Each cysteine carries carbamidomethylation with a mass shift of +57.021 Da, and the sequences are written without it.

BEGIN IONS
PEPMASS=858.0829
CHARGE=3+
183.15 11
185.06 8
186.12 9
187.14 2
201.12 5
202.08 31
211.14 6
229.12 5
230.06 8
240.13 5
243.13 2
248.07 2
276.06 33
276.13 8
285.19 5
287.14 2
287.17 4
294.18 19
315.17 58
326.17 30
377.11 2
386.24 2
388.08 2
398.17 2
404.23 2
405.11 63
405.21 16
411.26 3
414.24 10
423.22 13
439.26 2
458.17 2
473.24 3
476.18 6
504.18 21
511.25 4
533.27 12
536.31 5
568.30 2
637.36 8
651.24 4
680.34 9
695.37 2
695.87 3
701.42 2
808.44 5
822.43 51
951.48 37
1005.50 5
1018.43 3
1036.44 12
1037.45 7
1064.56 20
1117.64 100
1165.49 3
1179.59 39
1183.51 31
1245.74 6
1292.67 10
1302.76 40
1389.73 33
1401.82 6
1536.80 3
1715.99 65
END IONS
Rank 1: CDEVFQKEFPLDLEGQTIEFK (confidence 99%)
PTMs: only the fixed ones
Molecular formula: C116H174N26O38S
Error: +2.5 ppm
Bond coverage: 15 of 20
Protein match: Uncharacterized protein (NVIE_013430, A0A060HJX4)
Location: 27-47
Organism: Nitrososphaera viennensis
Measured neutral mass: 2571.227 Da
Order taken from the database: C1-D2, Q6-E8, G15-Q16, F20-K21
Interpreted peaks: 183.15 = internal PL-CO, 201.12 = internal EV-CO, 211.14 = internal PL, 229.12 = internal EV, 243.13 = internal LE, 248.07 = a2, 276.06 = b2, 276.13 = internal FQ, 287.14 = internal GQT, 294.18 = y2, 326.17 = internal PLD, 377.11 = a3, 404.23 = internal FQK, 405.11 = b3, 405.21 = y3-H2O, 423.22 = y3, 439.26 = internal PLDL, 473.24 = internal FPLD, 476.18 = a4, 504.18 = b4, 533.27 = internal FQKE, 536.31 = y4, 568.30 = internal PLDLE, 637.36 = y5, 651.24 = b5, 695.37 = y12++, 822.43 = y7, 951.48 = y8, 1018.43 = b8-H2O, 1036.44 = b8, 1064.56 = y9, 1165.49 = b9-H2O, 1179.59 = y10, 1183.51 = b9, 1292.67 = y11, 1389.73 = y12, 1536.80 = y13

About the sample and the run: Species of origin: Nitrososphaera viennensis EN76. Experimental condition: strain: EN76; material: cells; treatment: copper limitation (TETA chelator); time: 13 days; extract: TRIzol protein extract. Protein cleavage by trypsin. Measured on Q Exactive Plus. Fragment peaks have been charge-reduced to 1+ wherever their charge could be determined.